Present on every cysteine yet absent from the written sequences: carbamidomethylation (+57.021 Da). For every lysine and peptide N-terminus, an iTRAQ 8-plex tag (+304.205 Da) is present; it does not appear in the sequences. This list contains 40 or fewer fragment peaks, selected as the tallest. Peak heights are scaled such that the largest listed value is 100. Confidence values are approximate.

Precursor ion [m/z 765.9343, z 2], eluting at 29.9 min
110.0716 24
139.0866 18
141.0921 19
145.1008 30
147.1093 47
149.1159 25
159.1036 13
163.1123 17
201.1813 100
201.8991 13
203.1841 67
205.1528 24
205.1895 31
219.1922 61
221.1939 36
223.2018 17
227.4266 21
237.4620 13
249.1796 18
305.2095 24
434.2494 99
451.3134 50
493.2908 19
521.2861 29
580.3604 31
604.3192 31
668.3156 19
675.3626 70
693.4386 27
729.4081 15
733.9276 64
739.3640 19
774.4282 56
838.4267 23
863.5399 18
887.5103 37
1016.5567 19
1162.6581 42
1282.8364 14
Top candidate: ESM[Oxidation]AVLEK, 99%
Modified residues: oxidation on M3; Formula: C52[13C]14H115N15[15N]2O21S; Precursor mass error: -2.9 ppm; Intensity explained: 42%; From protein: Calcium binding protein 39 (CAB39, A0A452FY20); Residues the ladder does not order: none
Peak identities: b1 at 434.2494 | prec-CH4SO++ at 733.9276 | b5-CH4SO at 774.4282 | y1 at 451.3134 | b6-CH4SO at 887.5103 | b3-CH4SO at 604.3192 | y2 at 580.3604 | b2 at 521.2861 | y3 at 693.4386 | tag ion at 305.2095 | b5 at 838.4267 | b3 at 668.3156 | a2 at 493.2908 | b4 at 739.3640 | y5 at 863.5399

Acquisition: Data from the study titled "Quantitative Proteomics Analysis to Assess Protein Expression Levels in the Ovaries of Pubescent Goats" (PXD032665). Material from Capra hircus was analysed. Recorded for this sample: strain: Anhui white goat; material: ovary; itraq mix: prepubertal and pubertal ovaries. Protease used: trypsin. The measurements were made on Q Exactive HF.